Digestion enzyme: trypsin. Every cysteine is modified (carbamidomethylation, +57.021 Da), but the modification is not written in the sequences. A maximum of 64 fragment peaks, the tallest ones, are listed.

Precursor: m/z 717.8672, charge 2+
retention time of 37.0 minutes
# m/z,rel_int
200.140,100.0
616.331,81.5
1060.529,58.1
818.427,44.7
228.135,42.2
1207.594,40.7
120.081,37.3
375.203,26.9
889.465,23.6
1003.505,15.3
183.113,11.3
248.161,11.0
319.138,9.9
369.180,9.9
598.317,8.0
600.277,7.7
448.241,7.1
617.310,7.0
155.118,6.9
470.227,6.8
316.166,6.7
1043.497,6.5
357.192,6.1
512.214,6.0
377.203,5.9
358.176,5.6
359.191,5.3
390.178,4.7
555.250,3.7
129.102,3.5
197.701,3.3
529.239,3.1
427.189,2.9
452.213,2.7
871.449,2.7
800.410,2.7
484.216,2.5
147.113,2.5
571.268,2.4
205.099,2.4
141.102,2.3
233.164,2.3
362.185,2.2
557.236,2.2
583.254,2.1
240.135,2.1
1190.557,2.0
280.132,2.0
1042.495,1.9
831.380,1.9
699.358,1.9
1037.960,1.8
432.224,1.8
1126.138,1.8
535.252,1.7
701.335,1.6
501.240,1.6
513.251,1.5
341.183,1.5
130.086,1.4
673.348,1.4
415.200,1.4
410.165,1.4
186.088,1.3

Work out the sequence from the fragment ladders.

Given a precursor m/z of 717.8672 and a charge of 2+, the neutral mass equals 1433.720 Da.

Beginning at water plus a proton (19.018), read the y ions from the C-terminus:
y1 147.113: +128.095 = K
y2 248.161: +101.048 = T
y3 377.203: +129.042 = E
y4 448.241: +71.038 = A
y6 616.331: +168.090 = tentatively A + P, order unknown
y8 818.427: +202.096 = tentatively A + M, or T + T, order unknown
y9 889.465: +71.038 = A
y10 1003.505: +114.040 = N
y11 1060.529: +57.024 = G
y12 1207.594: +147.065 = F
What remains between the final y ion and the whole peptide (MH+)? 227.13 = tentatively A + R, or L/I + N, or Q + V, order unknown

Starting from a proton (1.007), the b series reads from the N-terminus:
b2 228.135: +227.128 = tentatively A + R, or L/I + N, or Q + V, order unknown
b3 375.203: +147.068 = F
b4 432.224: +57.021 = G
b6 617.310: +185.086 = tentatively A + N, or G + Q, order unknown

These singly charged ions give only part of the sequence: [227.128 Da]FGNA[202.096 Da][168.090 Da]AETK.

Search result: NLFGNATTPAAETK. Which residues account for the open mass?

Gap 227.128 -> NL (227.127)
Gap 202.096 -> TT (202.095)
Gap 168.090 -> PA (168.090)
Total: 1433.715 Da calculated, 1433.720 Da from the precursor.

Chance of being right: 0.99
Ions assigned: imm(F) = 120.081 | y1-H2O = 129.102 | y1-NH3 = 130.086 | y1 = 147.113 | internal-NA = 186.088 | a2 = 200.140 | internal-FG = 205.099 | b2 = 228.135 | internal-PAA = 240.135 | y2 = 248.161 | internal-FGN = 319.138 | internal-TPAA = 341.183 | b3-H2O = 357.192 | b3-NH3 = 358.176 | y7(2+) = 359.191 | internal-PAAE = 369.180 | b3 = 375.203 | y3 = 377.203 | internal-FGNA = 390.178 | b4-NH3 = 415.200 | b4 = 432.224 | y4 = 448.241 | internal-PAAET = 470.227 | b5-NH3 = 529.239 | y6-H2O = 598.317 | b6-NH3 = 600.277 | y6 = 616.331 | b6 = 617.310 | y8-H2O = 800.410 | y8 = 818.427 | y9-H2O = 871.449 | y9 = 889.465 | y10 = 1003.505 | y11-NH3 = 1043.497 | y11 = 1060.529 | y12 = 1207.594